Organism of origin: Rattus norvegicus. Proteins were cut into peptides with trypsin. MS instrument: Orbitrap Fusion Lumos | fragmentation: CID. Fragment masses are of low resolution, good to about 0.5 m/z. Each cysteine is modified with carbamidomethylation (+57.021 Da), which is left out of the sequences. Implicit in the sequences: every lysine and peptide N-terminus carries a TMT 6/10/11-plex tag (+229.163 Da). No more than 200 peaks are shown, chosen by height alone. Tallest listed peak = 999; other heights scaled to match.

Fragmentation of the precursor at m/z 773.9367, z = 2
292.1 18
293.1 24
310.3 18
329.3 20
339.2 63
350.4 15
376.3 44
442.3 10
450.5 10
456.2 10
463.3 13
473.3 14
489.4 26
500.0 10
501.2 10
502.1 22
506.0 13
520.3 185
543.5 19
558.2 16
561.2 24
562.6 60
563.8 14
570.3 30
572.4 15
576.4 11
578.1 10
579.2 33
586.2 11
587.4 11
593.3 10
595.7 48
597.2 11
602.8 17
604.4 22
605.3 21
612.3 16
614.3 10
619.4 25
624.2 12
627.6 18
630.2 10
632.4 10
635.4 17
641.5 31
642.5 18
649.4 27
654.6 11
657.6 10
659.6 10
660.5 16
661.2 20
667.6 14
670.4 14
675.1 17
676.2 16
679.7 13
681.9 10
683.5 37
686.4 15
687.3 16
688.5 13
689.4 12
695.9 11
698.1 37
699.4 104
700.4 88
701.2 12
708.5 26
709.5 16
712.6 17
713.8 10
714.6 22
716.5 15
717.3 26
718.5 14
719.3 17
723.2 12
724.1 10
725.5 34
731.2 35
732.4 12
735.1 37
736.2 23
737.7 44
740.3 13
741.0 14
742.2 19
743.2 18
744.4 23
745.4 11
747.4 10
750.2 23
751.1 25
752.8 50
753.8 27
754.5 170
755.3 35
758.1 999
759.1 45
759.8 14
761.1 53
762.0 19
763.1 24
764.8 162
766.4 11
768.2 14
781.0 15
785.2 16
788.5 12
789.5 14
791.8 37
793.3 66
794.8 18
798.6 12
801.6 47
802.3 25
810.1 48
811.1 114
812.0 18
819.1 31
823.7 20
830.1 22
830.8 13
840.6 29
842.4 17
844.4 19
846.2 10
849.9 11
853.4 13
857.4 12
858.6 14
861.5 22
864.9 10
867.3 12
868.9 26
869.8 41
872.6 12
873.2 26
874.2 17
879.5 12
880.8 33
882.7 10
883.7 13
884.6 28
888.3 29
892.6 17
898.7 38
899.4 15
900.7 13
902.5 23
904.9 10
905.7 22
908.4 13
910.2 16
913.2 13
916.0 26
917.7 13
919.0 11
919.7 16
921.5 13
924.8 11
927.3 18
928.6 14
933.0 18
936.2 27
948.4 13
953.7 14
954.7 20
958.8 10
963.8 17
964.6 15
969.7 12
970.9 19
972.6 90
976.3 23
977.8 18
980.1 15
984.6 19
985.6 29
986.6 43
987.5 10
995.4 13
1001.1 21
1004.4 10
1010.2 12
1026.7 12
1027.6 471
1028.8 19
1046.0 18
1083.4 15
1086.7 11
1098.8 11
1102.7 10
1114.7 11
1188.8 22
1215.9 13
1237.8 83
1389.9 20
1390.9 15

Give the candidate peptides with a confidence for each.
VLQALGSEPIQY
Confidence in the match: 0.99

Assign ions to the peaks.
520.3 → y4
649.4 → y5
793.3 → y7
641.5 → b4
754.5 → b5
898.7 → b7
1027.6 → b8
1237.8 → b10
764.8 → parent-H2O(2+)
755.3 → b5 M+1
1028.8 → b8 M+1